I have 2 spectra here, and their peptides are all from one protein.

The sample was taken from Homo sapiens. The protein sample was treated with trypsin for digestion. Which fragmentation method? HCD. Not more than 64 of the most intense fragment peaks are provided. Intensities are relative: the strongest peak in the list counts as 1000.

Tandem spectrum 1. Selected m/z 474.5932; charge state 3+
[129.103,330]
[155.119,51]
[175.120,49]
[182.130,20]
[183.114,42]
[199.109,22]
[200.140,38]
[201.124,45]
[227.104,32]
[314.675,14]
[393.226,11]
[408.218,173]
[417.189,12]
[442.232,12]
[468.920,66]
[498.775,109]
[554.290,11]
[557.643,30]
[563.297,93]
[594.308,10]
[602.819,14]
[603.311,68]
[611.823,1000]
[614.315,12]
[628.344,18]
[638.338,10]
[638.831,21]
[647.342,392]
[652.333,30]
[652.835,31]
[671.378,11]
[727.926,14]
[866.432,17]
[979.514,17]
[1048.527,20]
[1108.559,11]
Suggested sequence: KAPEINRGYFAR
Probability: 99%
Identified fragments: y1 (175.120), b2-H2O (182.130), b2-NH3 (183.114), internal PE-CO (199.109), b2 (200.140), internal PE (227.104), y3 (393.226), y10(3+) (408.218), y7(2+) (442.232), parent-NH3(3+) (468.920), y8(2+) (498.775), y9-H2O(2+) (554.290), y9(2+) (563.297), y10-H2O(2+) (602.819), y10-NH3(2+) (603.311), y10(2+) (611.823), y11-H2O(2+) (638.338), y11-NH3(2+) (638.831), y11(2+) (647.342), y7-NH3 (866.432), y8-NH3 (979.514), y9-NH3 (1108.559)

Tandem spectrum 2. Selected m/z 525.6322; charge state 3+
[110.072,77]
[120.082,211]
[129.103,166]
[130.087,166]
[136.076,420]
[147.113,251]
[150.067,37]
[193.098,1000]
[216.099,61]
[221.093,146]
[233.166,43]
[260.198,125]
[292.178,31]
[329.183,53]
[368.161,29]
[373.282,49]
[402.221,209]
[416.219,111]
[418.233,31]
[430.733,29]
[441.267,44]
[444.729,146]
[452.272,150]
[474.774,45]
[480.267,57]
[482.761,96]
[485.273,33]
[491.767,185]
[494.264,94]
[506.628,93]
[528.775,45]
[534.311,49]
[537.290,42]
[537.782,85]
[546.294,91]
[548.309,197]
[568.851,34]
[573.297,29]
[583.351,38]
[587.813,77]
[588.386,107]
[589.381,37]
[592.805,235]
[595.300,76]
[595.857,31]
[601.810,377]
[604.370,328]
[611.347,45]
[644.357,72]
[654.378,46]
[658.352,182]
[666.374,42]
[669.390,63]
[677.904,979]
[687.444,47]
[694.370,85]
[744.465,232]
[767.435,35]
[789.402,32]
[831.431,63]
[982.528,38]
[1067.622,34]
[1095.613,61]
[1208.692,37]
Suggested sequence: GYFARVHGVSQLIK
Probability: 99%
Identified fragments: H immonium (110.072), F immonium (120.082), y1-H2O (129.103), y1-NH3 (130.087), Y immonium (136.076), y1 (147.113), a2 (193.098), internal SQ (216.099), b2 (221.093), y2 (260.198), internal SQL (329.183), b3 (368.161), y3 (373.282), b7(2+) (416.219), y8(2+) (441.267), b8(2+) (444.729), y12(3+) (452.272), b9(2+) (494.264), y13(3+) (506.628), b10-H2O(2+) (528.775), b10(2+) (537.782), y10(2+) (568.851), b11-H2O(2+) (592.805), b5 (595.300), y11-NH3(2+) (595.857), b11(2+) (601.810), y11(2+) (604.370), b12(2+) (658.352), a6 (666.374), y12-NH3(2+) (669.390), y12(2+) (677.904), y6 (687.444), b6 (694.370), y7 (744.465), b7 (831.431)

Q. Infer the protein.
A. Leucine carboxyl methyltransferase 1 (LCMT1, Q9UIC8).

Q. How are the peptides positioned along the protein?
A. KAPEINRGYFAR (62-73), GYFARVHGVSQLIK (69-82).

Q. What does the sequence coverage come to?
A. The peptides cover 21 of the 334 residues, i.e. 6%.